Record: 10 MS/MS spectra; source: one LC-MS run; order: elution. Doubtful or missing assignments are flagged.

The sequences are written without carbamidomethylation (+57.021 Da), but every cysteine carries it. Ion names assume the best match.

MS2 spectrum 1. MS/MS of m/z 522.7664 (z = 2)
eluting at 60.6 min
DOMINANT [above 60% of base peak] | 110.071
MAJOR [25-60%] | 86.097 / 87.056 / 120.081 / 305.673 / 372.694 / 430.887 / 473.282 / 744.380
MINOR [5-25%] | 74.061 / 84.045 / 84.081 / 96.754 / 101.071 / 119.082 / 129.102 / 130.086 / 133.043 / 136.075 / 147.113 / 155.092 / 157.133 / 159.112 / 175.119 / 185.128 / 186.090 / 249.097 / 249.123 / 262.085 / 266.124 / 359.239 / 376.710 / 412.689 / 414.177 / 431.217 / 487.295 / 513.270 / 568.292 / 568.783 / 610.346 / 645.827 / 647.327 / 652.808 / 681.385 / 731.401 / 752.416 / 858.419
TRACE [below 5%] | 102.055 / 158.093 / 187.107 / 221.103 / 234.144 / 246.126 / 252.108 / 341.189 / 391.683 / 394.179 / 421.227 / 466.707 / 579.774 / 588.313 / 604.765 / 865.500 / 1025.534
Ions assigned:
87.056	imm(N)
133.043	imm(C(cam))
158.093	y1-NH3
159.112	a2
175.119	y1
187.107	b2
372.694	y6++
487.295	y4
647.327	y5
744.380	y6
858.419	y7
Putative peptide: VSNPCVNVR
Estimated confidence: fairly confident, 90%
Also possible: none found
PTMs: only the fixed ones
Formula: C42H73N15O14S
Error: +0.0 ppm
Measured neutral mass: 1043.518 Da
Residues the ladder does not order: V1-S2, V6-V8
Apparently also in the isolation window: FEHQCLAAHNALR (3+), giving y3 359.239, b3 414.177, y4 473.282, y7 752.416, y8 865.500, y9 1025.534

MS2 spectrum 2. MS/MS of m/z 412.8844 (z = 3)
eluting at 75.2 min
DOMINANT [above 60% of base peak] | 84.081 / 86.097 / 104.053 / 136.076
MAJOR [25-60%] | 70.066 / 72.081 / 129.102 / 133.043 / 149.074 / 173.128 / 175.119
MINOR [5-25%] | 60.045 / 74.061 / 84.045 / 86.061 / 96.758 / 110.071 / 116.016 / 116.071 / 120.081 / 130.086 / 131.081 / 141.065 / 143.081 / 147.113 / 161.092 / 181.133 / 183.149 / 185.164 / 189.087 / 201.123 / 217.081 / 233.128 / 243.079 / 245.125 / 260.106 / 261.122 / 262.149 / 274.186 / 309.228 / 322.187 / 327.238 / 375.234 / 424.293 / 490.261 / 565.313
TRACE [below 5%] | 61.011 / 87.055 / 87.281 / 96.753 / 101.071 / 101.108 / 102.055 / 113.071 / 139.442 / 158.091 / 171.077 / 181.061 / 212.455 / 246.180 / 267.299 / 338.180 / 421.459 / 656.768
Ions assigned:
60.045	imm(S)
70.066	imm(P)
72.081	imm(V)
84.081	imm(K-NH3)
86.097	imm(L/I)
101.108	a1
133.043	imm(C(cam))
136.076	imm(Y)
158.091	y1-NH3
175.119	y1
245.125	y2-NH3
262.149	y2
309.228	b3-H2O
327.238	b3
375.234	y3
424.293	b4
490.261	y4
Putative peptide: KVVPYCDISR
Estimated confidence: confident, 99%
Also possible: none found
PTMs: only the fixed ones
Formula: C54H89N15O16S
Error: -1.5 ppm
Measured neutral mass: 1235.631 Da
Residues the ladder does not order: K1-V3, Y5-C6

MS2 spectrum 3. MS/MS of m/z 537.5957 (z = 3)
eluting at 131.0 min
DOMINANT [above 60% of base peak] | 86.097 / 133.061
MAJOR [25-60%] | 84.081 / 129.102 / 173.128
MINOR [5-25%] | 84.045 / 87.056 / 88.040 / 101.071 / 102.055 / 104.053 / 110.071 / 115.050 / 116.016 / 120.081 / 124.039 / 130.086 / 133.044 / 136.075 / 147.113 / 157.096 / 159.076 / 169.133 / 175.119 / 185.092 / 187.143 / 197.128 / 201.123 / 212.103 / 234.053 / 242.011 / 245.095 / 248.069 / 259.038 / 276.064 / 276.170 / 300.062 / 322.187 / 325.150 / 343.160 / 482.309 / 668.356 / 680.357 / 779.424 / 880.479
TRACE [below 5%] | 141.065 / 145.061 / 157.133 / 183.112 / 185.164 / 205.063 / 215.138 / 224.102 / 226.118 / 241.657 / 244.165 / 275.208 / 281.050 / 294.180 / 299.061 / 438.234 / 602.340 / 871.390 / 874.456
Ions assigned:
84.045	imm(E-H2O)
84.081	imm(K-NH3)
86.097	imm(L/I)
88.040	a1
102.055	imm(E)
120.081	imm(F)
129.102	y1-H2O
130.086	y1-NH3
133.044	imm(C(cam))
147.113	y1
248.069	a2
275.208	y2
276.064	b2
343.160	int. PSGT
668.356	y12++
680.357	y5
779.424	y6
880.479	y7
Putative peptide: DCPSGTLTVEEFKK
Estimated confidence: fairly confident, 90%
Also possible: none found
PTMs: only the fixed ones
Formula: C69H111N17O25S
Error: -0.3 ppm
Measured neutral mass: 1609.765 Da
Residues the ladder does not order: D1-C2, P3-L7, E10-F12

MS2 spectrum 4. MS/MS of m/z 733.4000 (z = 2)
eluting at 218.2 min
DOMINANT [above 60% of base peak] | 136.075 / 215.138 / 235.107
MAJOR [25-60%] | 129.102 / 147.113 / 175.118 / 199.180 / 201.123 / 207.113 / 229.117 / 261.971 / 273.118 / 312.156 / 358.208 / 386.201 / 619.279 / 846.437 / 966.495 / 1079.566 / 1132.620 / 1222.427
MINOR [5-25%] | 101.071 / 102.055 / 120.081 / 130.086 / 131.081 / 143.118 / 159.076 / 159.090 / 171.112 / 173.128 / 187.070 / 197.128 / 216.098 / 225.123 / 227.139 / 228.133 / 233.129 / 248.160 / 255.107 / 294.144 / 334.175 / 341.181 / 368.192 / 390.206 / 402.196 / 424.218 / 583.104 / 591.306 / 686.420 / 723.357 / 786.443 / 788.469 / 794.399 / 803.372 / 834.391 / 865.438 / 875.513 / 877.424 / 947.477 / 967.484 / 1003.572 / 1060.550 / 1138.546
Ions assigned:
101.071	imm(Q)
102.055	imm(E)
129.102	y1-H2O
130.086	y1-NH3
136.075	imm(Y)
147.113	y1
207.113	a2
235.107	b2
248.160	y2
334.175	b3
402.196	int. SVQS
875.513	y8
1003.572	y9
1132.620	y10
Putative peptide: YAVEQSVQSLLTK
Estimated confidence: confident, 99%
Also possible: none found
PTMs: none
Formula: C65H108N16O22
Error: +2.1 ppm
Measured neutral mass: 1464.785 Da
Residues the ladder does not order: Y1-A2, S6-L11
Apparently also in the isolation window: SAGGIITAADLANYK (2+), giving b2 159.076, b3 216.098, b4 273.118, b5 386.201, y3 424.218, y7 794.399, y8 865.438, y10 1079.566

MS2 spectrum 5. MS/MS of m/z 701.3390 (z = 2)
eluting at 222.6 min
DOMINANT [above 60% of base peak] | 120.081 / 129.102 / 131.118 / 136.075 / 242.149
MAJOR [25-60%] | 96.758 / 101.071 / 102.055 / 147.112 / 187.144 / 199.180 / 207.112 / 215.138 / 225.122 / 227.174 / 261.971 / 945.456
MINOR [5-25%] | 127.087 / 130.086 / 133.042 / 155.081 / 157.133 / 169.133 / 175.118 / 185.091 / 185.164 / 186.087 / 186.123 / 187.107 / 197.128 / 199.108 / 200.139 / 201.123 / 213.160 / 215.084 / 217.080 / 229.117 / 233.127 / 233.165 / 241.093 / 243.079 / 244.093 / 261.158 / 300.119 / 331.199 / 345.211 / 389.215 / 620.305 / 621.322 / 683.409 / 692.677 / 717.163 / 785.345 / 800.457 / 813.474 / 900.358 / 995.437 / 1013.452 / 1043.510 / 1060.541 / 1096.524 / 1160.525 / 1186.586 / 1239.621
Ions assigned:
101.071	imm(Q)
102.055	imm(E)
120.081	imm(F)
129.102	y1-H2O
130.086	y1-NH3
147.112	y1
225.122	b2-NH3
242.149	b2
389.215	b3
620.305	y6-CH4SO
785.345	y7
995.437	y9-H2O
1013.452	y9
1096.524	y10-CH4SO
1160.525	y10
Putative peptide: LQFLDTGGFM[Oxidation]EK
Estimated confidence: fairly confident, 90%
Also possible: none found
PTMs: oxidation on M10
Formula: C63H96N14O20S
Error: -0.8 ppm
Measured neutral mass: 1400.663 Da
Residues the ladder does not order: L1-Q2, L4-D5, T6-E11

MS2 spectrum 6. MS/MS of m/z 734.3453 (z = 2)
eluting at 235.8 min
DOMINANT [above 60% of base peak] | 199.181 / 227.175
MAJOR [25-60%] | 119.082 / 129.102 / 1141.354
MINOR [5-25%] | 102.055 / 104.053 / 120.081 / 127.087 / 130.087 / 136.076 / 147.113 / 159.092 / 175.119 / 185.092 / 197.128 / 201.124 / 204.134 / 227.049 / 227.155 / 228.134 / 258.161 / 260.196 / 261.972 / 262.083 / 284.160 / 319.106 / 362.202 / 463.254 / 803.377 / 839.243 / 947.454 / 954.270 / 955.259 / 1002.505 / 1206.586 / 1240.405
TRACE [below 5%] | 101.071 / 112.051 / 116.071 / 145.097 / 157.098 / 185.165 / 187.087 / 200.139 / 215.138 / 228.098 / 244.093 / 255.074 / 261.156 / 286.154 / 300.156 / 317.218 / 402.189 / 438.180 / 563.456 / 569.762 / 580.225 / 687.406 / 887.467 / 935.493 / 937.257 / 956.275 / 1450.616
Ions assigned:
102.055	imm(E)
120.081	imm(F)
129.102	y1-H2O
130.087	y1-NH3
147.113	y1
260.196	y2
262.083	b2
319.106	b3
687.406	y7
887.467	y9
1002.505	y10
1206.586	y12
Putative peptide: TCGFDAEGALADLK
Estimated confidence: fairly confident, 90%
Also possible: none found
PTMs: only the fixed ones
Formula: C62H98N16O23S
Error: +3.3 ppm
Measured neutral mass: 1466.676 Da
Residues the ladder does not order: T1-C2, A6-E7, G8-D12

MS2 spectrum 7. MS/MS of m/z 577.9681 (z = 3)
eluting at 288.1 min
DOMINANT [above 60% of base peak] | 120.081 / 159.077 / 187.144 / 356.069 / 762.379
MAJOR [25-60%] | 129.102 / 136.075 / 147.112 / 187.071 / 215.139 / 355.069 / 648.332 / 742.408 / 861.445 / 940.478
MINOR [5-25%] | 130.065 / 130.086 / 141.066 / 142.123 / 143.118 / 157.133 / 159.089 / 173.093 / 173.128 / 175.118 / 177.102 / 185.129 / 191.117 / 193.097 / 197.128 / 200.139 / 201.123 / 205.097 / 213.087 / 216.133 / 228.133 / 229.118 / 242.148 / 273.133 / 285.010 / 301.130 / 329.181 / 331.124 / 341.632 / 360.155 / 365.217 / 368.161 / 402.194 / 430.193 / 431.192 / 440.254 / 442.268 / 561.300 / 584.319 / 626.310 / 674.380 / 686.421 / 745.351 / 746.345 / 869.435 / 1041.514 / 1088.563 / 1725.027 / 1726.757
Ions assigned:
120.081	imm(F)
129.102	y1-H2O
130.086	y1-NH3
147.112	y1
159.077	a2
187.071	b2
200.139	y2-H2O
201.123	y2-NH3
329.181	int. TLN
331.124	b4
360.155	int. PDF
365.217	y3
430.193	b5
431.192	int. APDF
442.268	int. TLNL
626.310	b7-H2O
648.332	y6
745.351	y7-NH3
762.379	y7
861.445	y8
1088.563	y10
Putative peptide: DASGVTLNLVNAPDFAK
Estimated confidence: confident, 99%
Also possible: none found
PTMs: none
Formula: C76H122N20O26
Error: -0.8 ppm
Measured neutral mass: 1730.882 Da
Residues the ladder does not order: D1-A2, S3-G4, T6-L7, N8-L9, A12-D14, F15-A16

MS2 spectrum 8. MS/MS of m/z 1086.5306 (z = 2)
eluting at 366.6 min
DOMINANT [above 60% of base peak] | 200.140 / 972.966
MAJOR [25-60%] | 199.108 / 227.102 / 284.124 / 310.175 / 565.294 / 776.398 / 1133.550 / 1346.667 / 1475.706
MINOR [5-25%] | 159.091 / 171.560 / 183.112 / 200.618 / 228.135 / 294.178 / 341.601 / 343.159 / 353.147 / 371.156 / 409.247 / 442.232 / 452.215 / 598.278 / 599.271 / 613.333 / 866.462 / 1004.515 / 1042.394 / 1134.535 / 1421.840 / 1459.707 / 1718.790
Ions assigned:
199.108	int. PE-CO
200.140	a2
227.102	int. PE
228.135	b2
284.124	int. PEG
310.175	y2
343.159	int. VEN
371.156	int. PEGS
409.247	y3
442.232	int. VENV
598.278	b6
599.271	int. PEGSVE
613.333	y5
776.398	y6
972.966	y17++
1004.515	y8
1133.550	y9
1346.667	y11
1475.706	y12
Putative peptide: NLPEGSVENVEEVYGFVYK
Estimated confidence: confident, 99%
Also possible: none found
PTMs: none
Formula: C99H146N22O33
Error: +2.0 ppm
Measured neutral mass: 2171.047 Da
Residues the ladder does not order: N1-L2, P3-S6, N9-V10, E12-V13, G15-F16, Y18-K19

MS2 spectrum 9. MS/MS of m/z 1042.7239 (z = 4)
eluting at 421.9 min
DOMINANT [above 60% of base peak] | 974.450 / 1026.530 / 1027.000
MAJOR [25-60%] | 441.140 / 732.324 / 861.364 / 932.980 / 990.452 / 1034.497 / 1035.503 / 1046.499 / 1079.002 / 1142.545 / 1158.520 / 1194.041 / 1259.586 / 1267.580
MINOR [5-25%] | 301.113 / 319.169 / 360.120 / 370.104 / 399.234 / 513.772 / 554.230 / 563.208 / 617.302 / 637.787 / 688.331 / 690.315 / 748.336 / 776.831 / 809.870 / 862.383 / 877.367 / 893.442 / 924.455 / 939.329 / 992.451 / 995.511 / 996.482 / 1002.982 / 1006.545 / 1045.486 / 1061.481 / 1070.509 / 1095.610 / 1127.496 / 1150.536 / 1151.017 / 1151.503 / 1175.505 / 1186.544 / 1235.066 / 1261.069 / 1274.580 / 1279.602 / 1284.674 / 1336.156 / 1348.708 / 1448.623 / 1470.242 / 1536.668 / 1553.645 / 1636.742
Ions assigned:
301.113	int. AND
399.234	b3
617.302	b5
637.787	b11++
690.315	y11-NH3++
732.324	b6
809.870	b14-NH3++
861.364	b7
974.450	b8
1034.497	y18++
1045.486	b9
1175.505	b21-H2O++
1274.580	b11
1536.668	b13
Putative peptide: RLESMDEIANDFDVFACSPGLGAFELLKDETM[Oxidation]M[Oxidation]PMR
Estimated confidence: doubtful, 35%
Also possible: RLESMDEIANDFDVFACSPGLGAFELLKDETM[Oxidation]MPM[Oxidation]R (doubtful, 25%); RLESMDEIANDFDVFACSPGLGAFELLKDETMM[Oxidation]PM[Oxidation]R (doubtful, 20%)
These differ only in where the modification sits.
Measured neutral mass: 4166.866 Da

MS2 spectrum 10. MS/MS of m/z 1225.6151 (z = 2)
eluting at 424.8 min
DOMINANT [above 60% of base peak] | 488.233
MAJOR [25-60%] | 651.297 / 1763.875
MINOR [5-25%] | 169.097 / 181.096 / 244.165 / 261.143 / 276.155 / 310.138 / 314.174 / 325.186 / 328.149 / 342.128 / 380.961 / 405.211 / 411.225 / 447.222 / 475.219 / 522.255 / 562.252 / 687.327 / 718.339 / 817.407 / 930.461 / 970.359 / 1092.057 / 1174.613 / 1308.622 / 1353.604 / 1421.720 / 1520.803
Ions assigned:
276.155	y2
310.138	int. PTE-H2O
328.149	int. PTE
342.128	int. PDE
411.225	b4
475.219	int. PTEF
488.233	y4
522.255	b5-H2O
562.252	int. PTEFS
651.297	y5
687.327	b6
930.461	b9
1308.622	y11
1421.720	y12
1520.803	y13
1763.875	y16
Putative peptide: [Acetyl]-AVPTEFSGVVLSLENTIYPDEK
Estimated confidence: fairly confident, 90%
Also possible: none found
PTMs: acetylation on the N-terminus
Formula: C111H172N24O38
Error: -4.4 ppm
Measured neutral mass: 2449.216 Da
Residues the ladder does not order: A1-T4, E5-F6, S7-V9, S12-I17, P19-D20, E21-K22

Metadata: In terms of species, the sample is from Trichoplax sp. H2. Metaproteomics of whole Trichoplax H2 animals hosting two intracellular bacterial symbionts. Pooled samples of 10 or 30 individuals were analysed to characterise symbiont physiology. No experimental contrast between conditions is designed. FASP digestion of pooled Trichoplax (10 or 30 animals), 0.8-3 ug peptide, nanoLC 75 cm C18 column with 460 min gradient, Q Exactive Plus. Conditions of this sample: material: whole animals. Protein cleavage by trypsin. MS2 fragmentation method: HCD.